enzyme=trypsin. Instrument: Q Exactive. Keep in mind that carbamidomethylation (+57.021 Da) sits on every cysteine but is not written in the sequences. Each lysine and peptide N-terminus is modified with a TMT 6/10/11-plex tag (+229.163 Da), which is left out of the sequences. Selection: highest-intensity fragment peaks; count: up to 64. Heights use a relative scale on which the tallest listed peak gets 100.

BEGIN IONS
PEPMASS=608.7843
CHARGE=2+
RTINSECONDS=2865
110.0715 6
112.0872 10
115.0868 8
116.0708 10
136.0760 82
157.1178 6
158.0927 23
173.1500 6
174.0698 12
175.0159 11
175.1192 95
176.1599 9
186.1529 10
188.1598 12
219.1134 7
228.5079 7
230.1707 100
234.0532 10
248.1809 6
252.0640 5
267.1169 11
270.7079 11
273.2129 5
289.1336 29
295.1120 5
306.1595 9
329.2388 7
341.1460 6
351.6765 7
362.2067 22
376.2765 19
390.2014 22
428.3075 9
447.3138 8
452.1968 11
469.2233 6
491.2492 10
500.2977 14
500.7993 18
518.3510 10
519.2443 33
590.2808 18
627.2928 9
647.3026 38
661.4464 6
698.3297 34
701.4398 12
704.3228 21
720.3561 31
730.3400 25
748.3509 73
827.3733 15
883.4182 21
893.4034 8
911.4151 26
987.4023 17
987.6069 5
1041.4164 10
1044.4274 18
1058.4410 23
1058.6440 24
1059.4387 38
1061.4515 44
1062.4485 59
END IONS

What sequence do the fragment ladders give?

Precursor record: m/z 608.7843 | charge 2+ | neutral mass 1215.554 Da.

y series, read from the C-terminus, beginning at water plus a proton (19.018):
y1 175.1192: +156.1014 = R
y2 306.1595: +131.0403 = M
y3 469.2233: +163.0638 = Y
y5 627.2928: +158.0695 = tentatively A + S, or G + T, order unknown
y6 698.3297: +71.0369 = A
y7 827.3733: +129.0436 = E
Going from the last y ion to the whole peptide (MH+): 389.19 = C(+57.02) with the terminal +229.16

b ions read from the N-terminal end; the starting point is a proton (1.007):
b1 390.2014: +389.1941 = C(+57.02) with the terminal +229.16
b2 519.2443: +129.0429 = E
b3 590.2808: +71.0365 = A
b4 647.3026: +57.0218 = G
b5 748.3509: +101.0483 = T
b6 911.4151: +163.0642 = Y
Remainder from the last b ion to MH+ minus water: 287.14 = tentatively M + R, or T + W, order unknown

Sequence matched: CEAGTYMR (theoretical mass 1215.558 Da).

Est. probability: 99%
Fragment assignments:
- y1, 175.1192
- y2, 306.1595
- y3, 469.2233
- y5, 627.2928
- y6, 698.3297
- y7, 827.3733
- b1, 390.2014
- b2, 519.2443
- b3, 590.2808
- b4, 647.3026
- b5, 748.3509
- b6, 911.4151
- y1-NH3, 158.0927
- y2-NH3, 289.1336
- y3-NH3, 452.1968
- b5-H2O, 730.3400
- b6-H2O, 893.4034
- a1, 362.2067
- a2, 491.2492
- a5, 720.3561
- a6, 883.4182
- int. YM-CO, 267.1169
- int. YM, 295.1120
- imm(R-NH3), 112.0872
- imm(Y), 136.0760
- intact tag, 230.1707